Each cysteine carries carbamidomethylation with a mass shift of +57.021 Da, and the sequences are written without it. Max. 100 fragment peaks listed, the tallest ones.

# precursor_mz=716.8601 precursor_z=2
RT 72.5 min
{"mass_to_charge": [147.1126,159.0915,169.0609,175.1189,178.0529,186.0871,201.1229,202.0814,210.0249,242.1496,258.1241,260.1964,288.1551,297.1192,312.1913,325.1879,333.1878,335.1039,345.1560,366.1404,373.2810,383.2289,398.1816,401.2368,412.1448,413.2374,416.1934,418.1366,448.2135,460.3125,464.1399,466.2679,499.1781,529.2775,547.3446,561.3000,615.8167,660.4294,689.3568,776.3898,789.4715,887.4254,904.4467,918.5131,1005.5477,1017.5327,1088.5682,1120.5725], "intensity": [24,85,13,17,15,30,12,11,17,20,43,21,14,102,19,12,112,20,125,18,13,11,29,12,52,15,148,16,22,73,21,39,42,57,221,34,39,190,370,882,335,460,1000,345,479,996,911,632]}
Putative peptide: SAWALQSGALDASR
How sure: 99%
Close rivals: none found
Chemical formula: C61H97N19O21; Mass error: -3.5 ppm; Cleavages seen: 9 of 13; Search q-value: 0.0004; Source protein: Metalloreductase STEAP4 (STEAP4, Q687X5); Residues: 138-151; Measured neutral mass: 1431.706 Da; Order not fixed by the main ion series: S1-W3, G8-A9, A12-S13
Interpreted peaks: 175.1189: y1 | 333.1878: y3 | 448.2135: y4 | 561.3000: y5 | 689.3568: y7 | 776.3898: y8 | 904.4467: y9 | 1017.5327: y10 | 1088.5682: y11 | 345.1560: b3 | 416.1934: b4 | 529.2775: b5 | 887.4254: y9-NH3 | 398.1816: b4-H2O | 242.1496: int. LQ | 258.1241: int. AW | 159.0915: imm. W

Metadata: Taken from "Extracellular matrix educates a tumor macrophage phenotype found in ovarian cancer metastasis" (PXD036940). The biological source of the sample is Homo sapiens. Sample conditions: clinical group: ovarian cancer metastasis; extract: ECM enrichment, urea solubilization, trypsin digest. The digest was prepared with trypsin. The mass spectrometer was Q Exactive.